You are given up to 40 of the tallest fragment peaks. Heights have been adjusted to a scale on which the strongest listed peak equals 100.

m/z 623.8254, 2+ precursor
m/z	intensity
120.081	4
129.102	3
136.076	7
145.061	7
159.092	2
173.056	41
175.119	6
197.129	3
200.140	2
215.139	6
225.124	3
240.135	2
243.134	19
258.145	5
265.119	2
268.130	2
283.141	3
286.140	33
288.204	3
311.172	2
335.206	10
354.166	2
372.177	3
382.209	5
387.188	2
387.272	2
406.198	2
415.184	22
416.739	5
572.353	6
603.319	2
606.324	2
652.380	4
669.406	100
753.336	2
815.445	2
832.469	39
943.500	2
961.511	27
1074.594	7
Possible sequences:
1) (carb)-EIEYPGQVLR (90%)
Modifications: carbamylation on the N-terminus
Theoretical neutral mass: 1245.6354 Da
Error: +0.7 ppm
Share of listed intensity explained: 92%
Neutral mass: 1245.636 Da
Order not shown by the fragments: G6-Q7
Fragment ions: 136.076: imm. Y; 145.061: a(1); 173.056: b(1); 175.119: y(1); 215.139: int. IE-CO; 225.124: int. IE-H2O; 243.134: int. IE; 258.145: a(2); 268.130: b(2)-H2O; 283.141: int. PGQ; 286.140: b(2); 288.204: y(2); 335.206: y(6)++; 382.209: int. PGQV; 387.188: a(3); 387.272: y(3); 406.198: int. IEY; 415.184: b(3); 416.739: y(7)++; 572.353: y(5); 652.380: y(6)-NH3; 669.406: y(6); 815.445: y(7)-NH3; 832.469: y(7); 943.500: y(8)-H2O; 961.511: y(8); 1074.594: y(9)

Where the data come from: The sample analysed here came from Arabidopsis thaliana. Conditions of this sample: material: whole seedlings; time: 11 days old. Protein cleavage by trypsin. Spectra from Orbitrap Fusion Lumos, fragmentation method HCD.